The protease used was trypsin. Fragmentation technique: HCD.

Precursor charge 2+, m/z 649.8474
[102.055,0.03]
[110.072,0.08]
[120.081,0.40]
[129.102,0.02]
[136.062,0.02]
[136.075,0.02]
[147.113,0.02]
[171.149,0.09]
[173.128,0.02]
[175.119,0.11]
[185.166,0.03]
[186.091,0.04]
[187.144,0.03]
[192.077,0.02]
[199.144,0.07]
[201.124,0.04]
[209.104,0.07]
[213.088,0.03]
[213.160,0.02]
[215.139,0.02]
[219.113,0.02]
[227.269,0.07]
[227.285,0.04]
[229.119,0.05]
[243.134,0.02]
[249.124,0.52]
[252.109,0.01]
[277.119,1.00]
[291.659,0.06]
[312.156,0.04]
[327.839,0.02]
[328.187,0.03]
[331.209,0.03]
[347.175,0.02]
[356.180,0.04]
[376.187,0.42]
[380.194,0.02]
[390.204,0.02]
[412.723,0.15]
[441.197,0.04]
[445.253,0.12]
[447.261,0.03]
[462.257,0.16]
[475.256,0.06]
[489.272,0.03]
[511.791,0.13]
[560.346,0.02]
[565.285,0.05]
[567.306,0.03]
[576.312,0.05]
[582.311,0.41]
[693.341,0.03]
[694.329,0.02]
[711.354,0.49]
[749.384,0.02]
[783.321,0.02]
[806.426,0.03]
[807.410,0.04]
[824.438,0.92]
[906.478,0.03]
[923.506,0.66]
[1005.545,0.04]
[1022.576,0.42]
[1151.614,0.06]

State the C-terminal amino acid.
R (arginine).

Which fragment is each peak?
102.055 imm E | 110.072 imm H | 120.081 imm F | 171.149 internal-VV-CO | 175.119 y1 | 185.166 internal-VL-CO | 199.144 internal-VV | 201.124 internal-EV-CO | 213.160 internal-VL | 215.139 internal-LE-CO | 229.119 internal-EV | 243.134 internal-LE | 249.124 a2 | 252.109 internal-HN | 277.119 b2 | 291.659 y5²⁺ | 328.187 internal-EVV | 331.209 y3 | 347.175 y6-H2O²⁺ | 356.180 y6²⁺ | 376.187 b3 | 380.194 internal-LEH | 412.723 y7²⁺ | 445.253 y4 | 447.261 a4 | 462.257 y8²⁺ | 475.256 b4 | 511.791 y9²⁺ | 565.285 y5-NH3 | 567.306 y10-H2O²⁺ | 576.312 y10²⁺ | 582.311 y5 | 693.341 y6-H2O | 694.329 y6-NH3 | 711.354 y6 | 806.426 y7-H2O | 807.410 y7-NH3 | 824.438 y7 | 906.478 y8-NH3 | 923.506 y8 | 1005.545 y9-NH3 | 1022.576 y9 | 1151.614 y10

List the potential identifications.
FEVVLEHNGVR - 99%